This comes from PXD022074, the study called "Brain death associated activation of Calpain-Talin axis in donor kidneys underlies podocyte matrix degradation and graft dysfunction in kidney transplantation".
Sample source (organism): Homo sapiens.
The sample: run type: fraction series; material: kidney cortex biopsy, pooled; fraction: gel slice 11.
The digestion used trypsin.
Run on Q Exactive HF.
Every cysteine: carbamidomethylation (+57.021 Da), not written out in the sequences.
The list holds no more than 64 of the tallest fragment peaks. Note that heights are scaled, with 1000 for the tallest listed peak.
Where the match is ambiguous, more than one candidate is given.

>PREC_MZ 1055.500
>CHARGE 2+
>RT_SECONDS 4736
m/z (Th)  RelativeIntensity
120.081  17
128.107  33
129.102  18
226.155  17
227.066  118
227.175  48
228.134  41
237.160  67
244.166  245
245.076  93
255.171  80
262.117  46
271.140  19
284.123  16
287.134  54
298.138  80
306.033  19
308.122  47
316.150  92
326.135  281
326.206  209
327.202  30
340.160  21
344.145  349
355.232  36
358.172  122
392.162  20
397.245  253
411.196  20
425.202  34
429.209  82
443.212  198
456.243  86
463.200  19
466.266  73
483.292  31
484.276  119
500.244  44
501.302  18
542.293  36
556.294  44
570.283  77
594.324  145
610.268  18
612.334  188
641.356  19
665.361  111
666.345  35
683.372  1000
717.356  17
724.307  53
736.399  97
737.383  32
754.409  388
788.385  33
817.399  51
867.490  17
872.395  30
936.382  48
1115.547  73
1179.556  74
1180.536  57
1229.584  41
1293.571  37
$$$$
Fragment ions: [(120.081, "F immonium"), (129.102, "y1-H2O+"), (226.155, "y2-H2O+"), (227.066, "b2-H2O+"), (244.166, "y2+"), (245.076, "b2+"), (316.150, "a3+"), (326.135, "b3-H2O+"), (327.202, "internal-VLN"), (344.145, "b3+"), (392.162, "internal-PFM(ox)"), (425.202, "b4-H2O+"), (443.212, "b4+"), (456.243, "y4+"), (463.200, "internal-PFM(ox)A"), (556.294, "b5+"), (570.283, "y5+"), (610.268, "internal-PFM(ox)AF"), (717.356, "y6+"), (724.307, "internal-PFM(ox)AFN"), (788.385, "y7+"), (817.399, "b7+"), (1115.547, "y10-CH4SO+"), (1179.556, "y10+"), (1229.584, "y11-CH4SO+"), (1293.571, "y11+")]
Top candidate: (ac)-DSVVLNFNPFM(ox)AFNPDPK
Certainty: good, 85%
Modifications: acetylation on the N-terminus and oxidation on M11
Matched intensity: 36%
Bond coverage: 11 of 17
Protein: Carnitine O-palmitoyltransferase 2, mitochondrial (CPT2, P23786)
Position in protein: 125-142
Measured neutral mass: 2108.985 Da